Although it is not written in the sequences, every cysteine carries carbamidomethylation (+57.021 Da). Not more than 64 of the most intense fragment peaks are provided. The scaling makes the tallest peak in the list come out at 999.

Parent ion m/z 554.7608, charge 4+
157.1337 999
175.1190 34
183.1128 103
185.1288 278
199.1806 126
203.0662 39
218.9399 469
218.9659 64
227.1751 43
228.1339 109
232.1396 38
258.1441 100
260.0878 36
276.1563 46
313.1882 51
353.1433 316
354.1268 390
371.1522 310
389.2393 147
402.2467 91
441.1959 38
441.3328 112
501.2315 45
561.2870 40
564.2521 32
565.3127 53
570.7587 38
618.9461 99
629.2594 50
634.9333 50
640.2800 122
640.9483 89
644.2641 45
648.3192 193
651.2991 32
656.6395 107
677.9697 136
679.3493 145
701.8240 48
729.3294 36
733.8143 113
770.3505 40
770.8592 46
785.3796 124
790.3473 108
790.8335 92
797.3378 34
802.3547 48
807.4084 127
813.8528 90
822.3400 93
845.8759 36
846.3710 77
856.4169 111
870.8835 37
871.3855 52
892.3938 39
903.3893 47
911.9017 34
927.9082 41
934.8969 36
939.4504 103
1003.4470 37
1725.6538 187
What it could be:
- ALLNNSHYYHM(ox)AHSGDLEK (confidence 99%)
Modifications: oxidation on M11
Matched intensity: 41%
Bond coverage: 13 of 18
Protein: Dihydrolipoyl dehydrogenase (Dld, Q9VVL7)
Measured neutral mass: 2215.014 Da
Fragment ions:
ion	m/z
a2	157.13
b2	185.13
y2-18	258.14
internal SGD	260.09
y2	276.16
y3	389.24
y5	561.29
y14^3	564.25
y10^2	570.76
y16^3	640.28
y6	648.32
y17^3	677.97
y12-64^2	701.82
y12^2	733.81
y13-64^2	770.35
y13-64^2 isotope	770.86
y7	785.38
y13^2	802.35
y14^2	845.88
y8	856.42
y9-64	939.45
y9	1003.45

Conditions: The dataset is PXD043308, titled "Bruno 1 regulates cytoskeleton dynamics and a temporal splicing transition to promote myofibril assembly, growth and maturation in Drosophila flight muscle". Species sampled: Drosophila melanogaster. Experimental condition: material: flight muscle. The digestion used trypsin. Fragmentation: HCD; instrument: Q Exactive HF.